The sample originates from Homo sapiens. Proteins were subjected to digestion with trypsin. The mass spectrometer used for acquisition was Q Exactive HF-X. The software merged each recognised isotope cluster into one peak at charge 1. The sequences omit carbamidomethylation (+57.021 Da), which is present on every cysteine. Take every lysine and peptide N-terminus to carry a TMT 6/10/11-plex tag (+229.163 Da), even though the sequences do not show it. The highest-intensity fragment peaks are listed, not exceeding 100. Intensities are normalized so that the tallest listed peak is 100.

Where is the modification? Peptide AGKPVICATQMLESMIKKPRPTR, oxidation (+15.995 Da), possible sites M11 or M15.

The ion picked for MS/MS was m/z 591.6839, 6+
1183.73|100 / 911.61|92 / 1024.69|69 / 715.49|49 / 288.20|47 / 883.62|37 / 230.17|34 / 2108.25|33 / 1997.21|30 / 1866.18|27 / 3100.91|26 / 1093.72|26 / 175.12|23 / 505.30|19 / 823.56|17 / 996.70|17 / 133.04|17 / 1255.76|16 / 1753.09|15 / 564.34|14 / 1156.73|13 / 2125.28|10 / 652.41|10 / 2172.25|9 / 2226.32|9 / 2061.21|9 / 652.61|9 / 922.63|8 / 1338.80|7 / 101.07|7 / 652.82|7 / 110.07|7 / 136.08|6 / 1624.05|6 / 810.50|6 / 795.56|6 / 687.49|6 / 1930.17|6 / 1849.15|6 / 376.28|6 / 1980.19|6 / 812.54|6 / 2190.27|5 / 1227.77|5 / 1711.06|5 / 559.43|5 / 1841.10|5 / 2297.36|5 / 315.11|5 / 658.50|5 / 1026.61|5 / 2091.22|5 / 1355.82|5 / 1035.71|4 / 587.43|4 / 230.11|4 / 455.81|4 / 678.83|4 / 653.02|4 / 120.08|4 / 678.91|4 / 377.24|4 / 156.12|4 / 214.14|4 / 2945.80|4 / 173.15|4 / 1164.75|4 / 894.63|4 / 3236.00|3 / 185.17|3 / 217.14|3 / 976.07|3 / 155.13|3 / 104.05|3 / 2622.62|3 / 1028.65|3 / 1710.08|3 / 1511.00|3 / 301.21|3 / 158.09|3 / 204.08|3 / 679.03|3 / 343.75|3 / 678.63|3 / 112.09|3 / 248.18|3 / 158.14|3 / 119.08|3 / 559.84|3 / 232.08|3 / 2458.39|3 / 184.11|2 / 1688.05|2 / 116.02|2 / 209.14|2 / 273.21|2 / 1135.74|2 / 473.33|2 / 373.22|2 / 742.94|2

The site that agrees with y10 at 1688.05 and y12 at 1930.17 is M15 and not M11. The modification is assigned to M15: AGKPVICATQMLESM[+15.9949]IKKPRPTR.

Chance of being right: 0.98
Matched peaks:
911.61 b5
1024.69 b6
715.49 b3
883.62 a5
230.17 whole tag
1997.21 y13-64
1866.18 y12-64
175.12 y1
996.70 a6
133.04 immonium C(cam)
1255.76 b8
1753.09 y11-64
2125.28 y14-64
2172.25 y14-17
2226.32 y15-64
2061.21 y13
1338.80 b9-18
101.07 immonium Q
1624.05 y10-64
687.49 a3
1930.17 y12
812.54 b4
1227.77 a8
2297.36 y16-64
678.91 b9^2+
104.05 immonium M
301.21 b1
158.09 y1-17
112.09 immonium R-17
1688.05 y10
273.21 a1
373.22 y3
742.94 b10^2+